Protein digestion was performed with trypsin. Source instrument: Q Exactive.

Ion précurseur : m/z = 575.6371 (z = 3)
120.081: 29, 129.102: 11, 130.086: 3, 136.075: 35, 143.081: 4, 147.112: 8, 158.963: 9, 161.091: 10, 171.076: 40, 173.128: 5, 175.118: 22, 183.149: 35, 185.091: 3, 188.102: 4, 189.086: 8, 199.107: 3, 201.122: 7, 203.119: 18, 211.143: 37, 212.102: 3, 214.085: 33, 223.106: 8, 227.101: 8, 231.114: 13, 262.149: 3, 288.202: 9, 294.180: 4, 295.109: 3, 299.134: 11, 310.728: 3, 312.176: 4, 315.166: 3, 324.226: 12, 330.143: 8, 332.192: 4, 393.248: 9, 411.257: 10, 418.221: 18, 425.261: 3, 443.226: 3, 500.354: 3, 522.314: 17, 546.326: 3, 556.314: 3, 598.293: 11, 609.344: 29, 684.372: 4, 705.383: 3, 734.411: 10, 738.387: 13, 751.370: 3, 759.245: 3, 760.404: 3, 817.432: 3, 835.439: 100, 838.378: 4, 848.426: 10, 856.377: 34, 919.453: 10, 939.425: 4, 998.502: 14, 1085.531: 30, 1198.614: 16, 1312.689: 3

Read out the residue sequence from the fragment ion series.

The precursor ion at m/z 575.6371 carries charge 3+, so its neutral mass is 1723.889 Da.

Reading from the C-terminal end, the y series starts at water plus a proton (19.018):
y1 175.118: +156.100 = R
y2 312.176: +137.058 = H
y3 425.261: +113.085 = L/I
y4 522.314: +97.053 = P
y5 609.344: +87.030 = S
y6 738.387: +129.043 = E
y7 835.439: +97.052 = P
y8 998.502: +163.063 = Y
y9 1085.531: +87.029 = S
y10 1198.614: +113.083 = L/I
Beyond the last y ion, up to the whole peptide (MH+): 526.28 = a gap (residues unknown)

Putting the steps together: <526.28>LSYPESPLHR. This is not a full sequence. Read L as L or I.

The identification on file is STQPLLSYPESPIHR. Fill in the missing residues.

526.28: STQPL, 526.275 by calculation
Whole peptide: calculated 1723.889 Da, measured 1723.889.

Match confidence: secure, 99%
Marked peaks: immonium Y 136.075, a2 161.091, b2-H2O 171.076, internal LS-CO 173.128, y1 175.118, internal PL-CO 183.149, internal SP 185.091, b2 189.086, internal PE-CO 199.107, internal LS 201.122, internal PL 211.143, internal PE 227.101, b3-H2O 299.134, y2 312.176, internal PLL 324.226, internal PLLS 411.257, y7²⁺ 418.221, y3 425.261, y4 522.314, y5 609.344, y6 738.387, y7-H2O 817.432, y7 835.439, y8 998.502, y9 1085.531, y10 1198.614